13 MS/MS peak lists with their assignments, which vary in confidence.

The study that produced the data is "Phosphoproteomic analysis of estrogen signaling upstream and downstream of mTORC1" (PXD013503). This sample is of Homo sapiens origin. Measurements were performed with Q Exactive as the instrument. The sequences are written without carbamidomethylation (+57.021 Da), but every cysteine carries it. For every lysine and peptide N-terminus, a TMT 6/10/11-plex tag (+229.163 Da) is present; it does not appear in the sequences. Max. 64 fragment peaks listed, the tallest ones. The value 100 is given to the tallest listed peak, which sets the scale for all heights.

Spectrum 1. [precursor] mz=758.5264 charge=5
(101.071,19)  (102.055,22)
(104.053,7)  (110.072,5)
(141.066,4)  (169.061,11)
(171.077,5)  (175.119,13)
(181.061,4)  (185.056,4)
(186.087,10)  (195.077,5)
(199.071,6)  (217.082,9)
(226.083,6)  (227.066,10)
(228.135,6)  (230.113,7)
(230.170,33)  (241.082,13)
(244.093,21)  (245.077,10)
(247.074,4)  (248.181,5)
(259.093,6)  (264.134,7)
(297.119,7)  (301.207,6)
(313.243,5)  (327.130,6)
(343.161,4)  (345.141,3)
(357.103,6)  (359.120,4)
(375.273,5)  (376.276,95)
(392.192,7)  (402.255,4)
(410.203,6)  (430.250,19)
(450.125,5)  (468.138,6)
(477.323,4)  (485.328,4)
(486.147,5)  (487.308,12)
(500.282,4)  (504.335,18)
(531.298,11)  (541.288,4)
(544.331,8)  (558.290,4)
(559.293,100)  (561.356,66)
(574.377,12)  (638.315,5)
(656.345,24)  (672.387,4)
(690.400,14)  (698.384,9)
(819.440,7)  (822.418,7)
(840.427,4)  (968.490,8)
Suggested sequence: unknown

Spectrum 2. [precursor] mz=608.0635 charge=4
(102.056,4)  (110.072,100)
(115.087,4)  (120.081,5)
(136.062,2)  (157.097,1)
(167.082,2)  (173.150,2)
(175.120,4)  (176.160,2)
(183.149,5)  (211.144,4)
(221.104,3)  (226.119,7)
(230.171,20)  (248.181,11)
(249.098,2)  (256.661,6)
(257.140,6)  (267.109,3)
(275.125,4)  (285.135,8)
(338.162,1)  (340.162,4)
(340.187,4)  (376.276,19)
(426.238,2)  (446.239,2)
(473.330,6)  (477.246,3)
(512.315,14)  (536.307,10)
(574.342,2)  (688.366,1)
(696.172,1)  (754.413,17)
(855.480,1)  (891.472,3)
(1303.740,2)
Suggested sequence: no peptide assigned

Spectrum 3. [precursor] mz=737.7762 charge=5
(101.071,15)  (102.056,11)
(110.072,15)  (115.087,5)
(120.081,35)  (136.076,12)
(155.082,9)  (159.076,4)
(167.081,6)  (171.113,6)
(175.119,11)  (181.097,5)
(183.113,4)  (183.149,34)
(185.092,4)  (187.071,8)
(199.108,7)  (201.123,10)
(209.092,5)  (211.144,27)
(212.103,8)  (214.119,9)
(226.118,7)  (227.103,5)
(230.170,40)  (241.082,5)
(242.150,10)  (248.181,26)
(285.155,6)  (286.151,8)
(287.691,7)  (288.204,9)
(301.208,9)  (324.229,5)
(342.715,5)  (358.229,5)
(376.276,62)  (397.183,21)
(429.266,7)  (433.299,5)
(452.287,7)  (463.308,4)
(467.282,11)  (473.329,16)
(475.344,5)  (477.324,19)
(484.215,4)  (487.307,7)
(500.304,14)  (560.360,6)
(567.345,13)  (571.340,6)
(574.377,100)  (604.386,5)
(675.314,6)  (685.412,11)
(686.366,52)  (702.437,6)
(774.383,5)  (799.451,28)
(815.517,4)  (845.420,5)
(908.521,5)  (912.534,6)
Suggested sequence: no peptide assigned

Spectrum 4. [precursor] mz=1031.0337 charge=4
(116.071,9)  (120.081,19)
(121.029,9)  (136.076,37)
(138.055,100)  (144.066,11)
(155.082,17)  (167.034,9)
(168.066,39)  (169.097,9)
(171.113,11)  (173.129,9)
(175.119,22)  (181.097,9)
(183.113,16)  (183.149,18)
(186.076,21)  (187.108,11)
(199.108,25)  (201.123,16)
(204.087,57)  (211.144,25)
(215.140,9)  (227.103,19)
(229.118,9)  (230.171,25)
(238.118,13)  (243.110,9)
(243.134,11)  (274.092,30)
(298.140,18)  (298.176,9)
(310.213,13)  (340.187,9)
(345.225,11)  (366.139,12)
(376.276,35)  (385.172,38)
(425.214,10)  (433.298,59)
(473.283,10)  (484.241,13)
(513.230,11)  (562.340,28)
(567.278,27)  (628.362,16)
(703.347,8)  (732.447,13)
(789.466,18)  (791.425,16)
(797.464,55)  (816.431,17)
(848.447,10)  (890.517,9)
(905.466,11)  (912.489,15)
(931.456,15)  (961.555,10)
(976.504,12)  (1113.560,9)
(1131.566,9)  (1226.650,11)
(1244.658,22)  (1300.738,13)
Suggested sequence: unknown

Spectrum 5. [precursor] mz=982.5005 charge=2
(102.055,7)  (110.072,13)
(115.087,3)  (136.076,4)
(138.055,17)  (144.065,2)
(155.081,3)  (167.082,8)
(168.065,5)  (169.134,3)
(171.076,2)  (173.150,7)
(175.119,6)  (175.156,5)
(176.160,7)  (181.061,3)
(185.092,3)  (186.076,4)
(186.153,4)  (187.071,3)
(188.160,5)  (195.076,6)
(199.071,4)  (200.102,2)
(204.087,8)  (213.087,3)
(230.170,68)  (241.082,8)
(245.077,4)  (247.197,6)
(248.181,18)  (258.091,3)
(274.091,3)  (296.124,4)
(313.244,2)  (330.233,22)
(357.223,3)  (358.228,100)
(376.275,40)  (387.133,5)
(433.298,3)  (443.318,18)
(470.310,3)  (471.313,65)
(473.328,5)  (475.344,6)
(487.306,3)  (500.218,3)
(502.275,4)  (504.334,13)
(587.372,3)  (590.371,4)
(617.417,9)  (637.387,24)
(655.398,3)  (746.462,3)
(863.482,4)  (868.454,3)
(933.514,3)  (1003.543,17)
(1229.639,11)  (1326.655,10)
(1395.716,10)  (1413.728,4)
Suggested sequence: QLPS[Phospho]PEPCEIQK (confidence 99%)
Annotation: {"102.055": "Imm-E", "230.170": "cleaved tag", "258.091": "internal-PC", "330.233": "a1+", "358.228": "b1+", "376.275": "y1+", "387.133": "internal-EPC", "443.318": "a2+", "471.313": "b2+", "487.306": "y2-NH3+", "500.218": "internal-PCEI", "502.275": "y6++", "504.334": "y2+", "617.417": "y3+", "637.387": "b4-H3PO4+", "746.462": "y4+", "863.482": "b6-H3PO4+", "933.514": "prec-H3PO4++", "1003.543": "y6+", "1229.639": "y8+", "1395.716": "y10-H3PO4+"}

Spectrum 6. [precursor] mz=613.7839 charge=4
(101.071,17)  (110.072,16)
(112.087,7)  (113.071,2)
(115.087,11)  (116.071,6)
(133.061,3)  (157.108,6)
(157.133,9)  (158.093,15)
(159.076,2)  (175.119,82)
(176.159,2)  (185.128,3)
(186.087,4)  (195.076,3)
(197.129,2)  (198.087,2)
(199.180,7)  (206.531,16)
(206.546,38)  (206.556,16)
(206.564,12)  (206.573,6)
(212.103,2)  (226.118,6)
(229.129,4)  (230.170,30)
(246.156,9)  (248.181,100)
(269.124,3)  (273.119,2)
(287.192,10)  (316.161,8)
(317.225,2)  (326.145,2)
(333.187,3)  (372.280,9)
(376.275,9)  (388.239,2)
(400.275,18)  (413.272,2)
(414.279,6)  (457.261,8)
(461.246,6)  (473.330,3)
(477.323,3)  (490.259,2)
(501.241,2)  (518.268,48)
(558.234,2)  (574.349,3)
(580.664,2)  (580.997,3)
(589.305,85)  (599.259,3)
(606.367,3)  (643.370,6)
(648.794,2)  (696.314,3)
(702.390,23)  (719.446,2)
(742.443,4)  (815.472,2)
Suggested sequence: SRTS[Phospho]VQT[Phospho]EDDQLIAGQSAR with an M+1 precursor (confidence 85%); or S[Phospho]RTSVQT[Phospho]EDDQLIAGQSAR with an M+1 precursor (confidence 10%); or SRT[Phospho]SVQT[Phospho]EDDQLIAGQSAR with an M+1 precursor (confidence 5%)
The doubt is over which residue is modified.
Annotation for the leading candidate: {"101.071": "Imm-Q", "112.087": "Imm-R-NH3", "157.108": "y1-H2O+", "157.133": "internal-IA-CO", "158.093": "y1-NH3+", "159.076": "internal-SA", "175.119": "y1+", "185.128": "internal-IA", "186.087": "internal-GQ", "229.129": "y2-NH3+", "230.170": "cleaved tag", "246.156": "y2+", "273.119": "internal-GQS", "316.161": "y3-NH3+", "333.187": "y3+", "461.246": "y4+", "501.241": "y5-NH3+", "518.268": "y5+", "574.349": "b3+", "589.305": "y6+", "643.370": "b4-H3PO4+", "702.390": "y7+", "742.443": "b5-H3PO4+", "815.472": "y8+"}

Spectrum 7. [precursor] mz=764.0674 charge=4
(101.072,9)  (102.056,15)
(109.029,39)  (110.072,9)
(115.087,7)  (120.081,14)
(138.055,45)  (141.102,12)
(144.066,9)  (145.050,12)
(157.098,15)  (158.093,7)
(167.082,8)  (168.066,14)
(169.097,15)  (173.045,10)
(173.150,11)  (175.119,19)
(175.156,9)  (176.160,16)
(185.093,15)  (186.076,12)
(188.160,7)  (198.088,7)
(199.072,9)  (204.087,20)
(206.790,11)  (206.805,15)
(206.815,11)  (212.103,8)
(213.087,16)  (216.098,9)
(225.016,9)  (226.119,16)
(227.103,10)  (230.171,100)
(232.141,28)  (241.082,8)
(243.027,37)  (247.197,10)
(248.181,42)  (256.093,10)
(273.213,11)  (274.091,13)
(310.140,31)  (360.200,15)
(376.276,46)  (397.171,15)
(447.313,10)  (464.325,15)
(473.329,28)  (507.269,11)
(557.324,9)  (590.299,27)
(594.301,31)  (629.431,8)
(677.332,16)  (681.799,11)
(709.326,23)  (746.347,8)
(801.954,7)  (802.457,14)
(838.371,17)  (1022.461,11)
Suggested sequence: no confident match

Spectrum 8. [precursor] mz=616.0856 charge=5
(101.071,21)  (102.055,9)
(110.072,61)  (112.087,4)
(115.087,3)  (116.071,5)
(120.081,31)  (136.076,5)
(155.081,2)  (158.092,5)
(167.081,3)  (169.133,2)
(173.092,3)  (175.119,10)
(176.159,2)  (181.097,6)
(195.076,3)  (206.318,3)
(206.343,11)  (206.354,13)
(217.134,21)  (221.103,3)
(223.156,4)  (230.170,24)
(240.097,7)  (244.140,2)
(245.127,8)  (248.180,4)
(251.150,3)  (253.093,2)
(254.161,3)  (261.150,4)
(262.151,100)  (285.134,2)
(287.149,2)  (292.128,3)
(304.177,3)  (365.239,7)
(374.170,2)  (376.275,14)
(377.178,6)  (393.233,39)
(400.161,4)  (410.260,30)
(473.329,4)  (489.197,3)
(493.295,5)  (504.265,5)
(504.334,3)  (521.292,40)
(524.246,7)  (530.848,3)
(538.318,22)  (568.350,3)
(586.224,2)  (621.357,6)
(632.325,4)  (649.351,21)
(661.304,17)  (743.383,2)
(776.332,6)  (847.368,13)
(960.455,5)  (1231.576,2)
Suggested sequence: YQQPFEDFRIS[Phospho]QEHLADHFDSR with an M+2 precursor (confidence 98%)
Annotation: {"101.071": "Imm-Q", "102.055": "Imm-E", "110.072": "Imm-H", "112.087": "Imm-R-NH3", "120.081": "Imm-F", "136.076": "Imm-Y", "158.092": "y1-NH3+", "175.119": "y1+", "223.156": "internal-HL-CO", "230.170": "cleaved tag", "244.140": "y2-H2O+", "245.127": "y2-NH3+", "251.150": "internal-HL", "253.093": "internal-DH", "262.151": "y2+", "285.134": "internal-HF", "304.177": "internal-FR", "365.239": "a1+", "374.170": "internal-PFE", "377.178": "y3+", "393.233": "b1+", "400.161": "internal-DHF", "489.197": "internal-PFED", "493.295": "a2+", "504.265": "b2-NH3+", "521.292": "b2+", "524.246": "y4+", "621.357": "a3+", "632.325": "b3-NH3+", "649.351": "b3+", "661.304": "y5+", "776.332": "y6+", "847.368": "y7+", "960.455": "y8+"}

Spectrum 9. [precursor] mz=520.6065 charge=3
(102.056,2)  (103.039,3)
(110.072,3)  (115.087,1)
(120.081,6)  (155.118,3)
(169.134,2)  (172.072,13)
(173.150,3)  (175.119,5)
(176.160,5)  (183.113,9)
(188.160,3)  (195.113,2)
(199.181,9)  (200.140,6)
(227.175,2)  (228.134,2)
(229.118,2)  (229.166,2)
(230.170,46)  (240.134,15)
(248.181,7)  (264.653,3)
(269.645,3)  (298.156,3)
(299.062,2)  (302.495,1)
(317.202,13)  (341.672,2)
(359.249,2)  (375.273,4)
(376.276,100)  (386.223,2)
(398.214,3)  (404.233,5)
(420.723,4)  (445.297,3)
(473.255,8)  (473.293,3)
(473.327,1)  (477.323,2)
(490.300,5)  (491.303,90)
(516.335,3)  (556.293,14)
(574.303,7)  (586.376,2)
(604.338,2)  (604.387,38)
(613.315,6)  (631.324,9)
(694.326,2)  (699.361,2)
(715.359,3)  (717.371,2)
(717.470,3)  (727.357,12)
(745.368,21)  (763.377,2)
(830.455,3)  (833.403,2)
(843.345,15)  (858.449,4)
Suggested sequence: SSS[Phospho]TGNLLDK (confidence 70%); or SSST[Phospho]GNLLDK (confidence 25%)
The doubt is over which residue is modified.
Annotation for the leading candidate: {"172.072": "internal-GN", "199.181": "internal-LL-CO", "200.140": "internal-NL-CO", "227.175": "internal-LL", "228.134": "internal-NL", "229.118": "internal-LD", "230.170": "cleaved tag", "317.202": "b1+", "376.276": "y1+", "386.223": "b2-H2O+", "404.233": "b2+", "473.255": "b3-H3PO4+", "473.293": "y2-H2O+", "491.303": "y2+", "574.303": "b4-H3PO4+", "586.376": "y3-H2O+", "604.387": "y3+", "631.324": "b5-H3PO4+", "717.470": "y4+", "745.368": "b6-H3PO4+", "843.345": "b6+", "858.449": "b7-H3PO4+"}

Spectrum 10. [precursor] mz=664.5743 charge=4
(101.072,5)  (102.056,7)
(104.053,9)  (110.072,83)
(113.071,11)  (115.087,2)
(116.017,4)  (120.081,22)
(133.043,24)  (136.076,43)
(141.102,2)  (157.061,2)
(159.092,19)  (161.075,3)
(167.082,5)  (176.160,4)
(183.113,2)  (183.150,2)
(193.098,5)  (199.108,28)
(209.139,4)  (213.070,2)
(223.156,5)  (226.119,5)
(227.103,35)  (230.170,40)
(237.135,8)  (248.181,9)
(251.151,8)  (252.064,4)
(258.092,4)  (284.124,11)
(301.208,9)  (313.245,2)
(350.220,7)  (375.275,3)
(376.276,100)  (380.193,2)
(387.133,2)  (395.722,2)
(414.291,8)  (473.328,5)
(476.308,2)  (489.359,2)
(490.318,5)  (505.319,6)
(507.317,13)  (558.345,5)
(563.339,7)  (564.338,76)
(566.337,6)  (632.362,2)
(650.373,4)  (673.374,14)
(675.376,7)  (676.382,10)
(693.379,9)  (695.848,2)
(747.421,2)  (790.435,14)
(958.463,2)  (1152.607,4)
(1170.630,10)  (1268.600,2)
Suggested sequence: no peptide assigned

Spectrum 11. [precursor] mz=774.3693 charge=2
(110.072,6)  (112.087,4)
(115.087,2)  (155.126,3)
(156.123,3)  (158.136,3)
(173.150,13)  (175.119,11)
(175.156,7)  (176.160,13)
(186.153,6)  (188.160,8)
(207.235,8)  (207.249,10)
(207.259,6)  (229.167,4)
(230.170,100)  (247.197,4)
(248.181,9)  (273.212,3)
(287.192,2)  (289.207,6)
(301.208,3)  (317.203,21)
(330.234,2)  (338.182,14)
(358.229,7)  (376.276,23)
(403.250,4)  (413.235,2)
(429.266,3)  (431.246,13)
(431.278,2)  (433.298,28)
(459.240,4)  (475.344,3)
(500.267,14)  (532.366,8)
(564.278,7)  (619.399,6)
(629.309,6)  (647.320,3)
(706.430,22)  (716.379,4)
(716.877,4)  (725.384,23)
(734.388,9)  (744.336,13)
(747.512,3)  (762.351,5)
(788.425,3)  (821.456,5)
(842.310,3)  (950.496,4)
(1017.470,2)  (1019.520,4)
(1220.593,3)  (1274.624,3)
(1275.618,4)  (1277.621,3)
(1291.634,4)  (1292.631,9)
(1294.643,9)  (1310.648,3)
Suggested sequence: SNS[Phospho]EDSSVGK (confidence 99%)
Annotation: {"230.170": "cleaved tag", "289.207": "a1+", "317.203": "b1+", "376.276": "y1+", "403.250": "a2+", "413.235": "b2-H2O+", "431.246": "b2+", "433.298": "y2+", "500.267": "b3-H3PO4+", "532.366": "y3+", "619.399": "y4+", "629.309": "b4-H3PO4+", "706.430": "y5+", "725.384": "prec-H3PO4++", "744.336": "b5-H3PO4+", "821.456": "y6+", "842.310": "b5+", "950.496": "y7+", "1017.470": "b8-H3PO4+", "1019.520": "y8-H3PO4+"}

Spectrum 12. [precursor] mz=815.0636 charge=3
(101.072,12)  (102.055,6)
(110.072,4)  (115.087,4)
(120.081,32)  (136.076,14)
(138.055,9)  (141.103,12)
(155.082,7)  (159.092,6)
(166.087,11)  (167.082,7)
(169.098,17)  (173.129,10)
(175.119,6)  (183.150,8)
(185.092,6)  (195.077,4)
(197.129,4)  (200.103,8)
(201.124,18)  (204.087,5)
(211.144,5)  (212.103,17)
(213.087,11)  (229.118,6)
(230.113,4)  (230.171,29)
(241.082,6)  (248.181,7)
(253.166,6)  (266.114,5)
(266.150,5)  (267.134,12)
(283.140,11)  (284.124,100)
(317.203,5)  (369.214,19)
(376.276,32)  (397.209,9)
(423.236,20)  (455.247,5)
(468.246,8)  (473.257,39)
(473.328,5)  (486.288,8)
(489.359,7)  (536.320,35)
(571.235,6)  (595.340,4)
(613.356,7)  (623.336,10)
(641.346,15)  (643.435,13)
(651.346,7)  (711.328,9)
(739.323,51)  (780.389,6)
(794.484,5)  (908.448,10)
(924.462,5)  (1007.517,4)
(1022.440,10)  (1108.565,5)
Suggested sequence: unassigned

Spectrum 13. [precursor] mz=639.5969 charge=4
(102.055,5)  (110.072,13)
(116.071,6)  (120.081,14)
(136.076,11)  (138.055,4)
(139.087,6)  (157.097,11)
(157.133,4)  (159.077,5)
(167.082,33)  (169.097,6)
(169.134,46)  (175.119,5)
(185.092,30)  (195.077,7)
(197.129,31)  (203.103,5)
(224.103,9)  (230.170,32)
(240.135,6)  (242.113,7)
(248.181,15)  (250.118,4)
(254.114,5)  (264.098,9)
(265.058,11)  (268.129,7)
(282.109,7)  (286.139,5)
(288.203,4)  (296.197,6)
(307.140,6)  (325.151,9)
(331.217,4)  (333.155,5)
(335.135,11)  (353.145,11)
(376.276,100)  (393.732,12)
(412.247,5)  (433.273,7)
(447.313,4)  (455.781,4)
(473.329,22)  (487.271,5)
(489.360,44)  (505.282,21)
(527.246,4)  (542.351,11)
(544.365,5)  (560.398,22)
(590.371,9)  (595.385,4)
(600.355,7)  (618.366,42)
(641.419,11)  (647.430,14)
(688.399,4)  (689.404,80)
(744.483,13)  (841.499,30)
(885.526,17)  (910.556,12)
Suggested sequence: unidentified